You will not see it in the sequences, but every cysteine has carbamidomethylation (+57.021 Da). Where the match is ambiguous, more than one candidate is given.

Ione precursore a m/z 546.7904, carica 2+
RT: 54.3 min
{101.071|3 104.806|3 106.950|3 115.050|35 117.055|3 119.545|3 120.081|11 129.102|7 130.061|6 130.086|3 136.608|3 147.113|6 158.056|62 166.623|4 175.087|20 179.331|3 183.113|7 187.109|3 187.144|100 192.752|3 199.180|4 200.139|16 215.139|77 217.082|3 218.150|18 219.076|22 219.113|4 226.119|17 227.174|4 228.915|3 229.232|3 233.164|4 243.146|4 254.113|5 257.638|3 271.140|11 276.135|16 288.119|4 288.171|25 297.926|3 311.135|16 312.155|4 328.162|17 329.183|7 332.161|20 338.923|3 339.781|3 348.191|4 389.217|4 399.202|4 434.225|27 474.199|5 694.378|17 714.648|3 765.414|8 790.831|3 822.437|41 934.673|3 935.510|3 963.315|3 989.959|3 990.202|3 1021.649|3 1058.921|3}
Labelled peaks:
147.113 y1
218.150 y2
434.225 y4
694.378 y6
765.414 y7
822.437 y8
158.056 b1
271.140 b2
328.162 b3
399.202 b4
129.102 y1-H2O
130.086 y1-NH3
200.139 y2-H2O
329.183 y3-H2O
254.113 b2-NH3
311.135 b3-NH3
130.061 a1
243.146 a2
276.135 internal GAF
288.119 internal SEA
348.191 internal FIS
389.217 internal IGAF
120.081 Imm-F
Peptide candidates:
1) [+43.0058]-NIGAFISEAK | high, 99%
Chemical formula: C48H77N13O16
Calculated mass: 1091.5611 Da
Mass error: +4.7 ppm
Share of listed intensity explained: 43%
Protein's organism: Homo sapiens
Precursor neutral mass: 1091.566 Da
Residues the ladder does not order: F5-I6, S7-E8

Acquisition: Organism(s): Homo sapiens. Sample details: clinical group: histologically normal; time: adult; material: heart; extract: basic reversed-phase peptide fractionation; method: basic reversed-phase fractionation, LTQ Orbitrap Velos; fraction: 09. Digested with trypsin. Spectra were acquired by HCD fragmentation.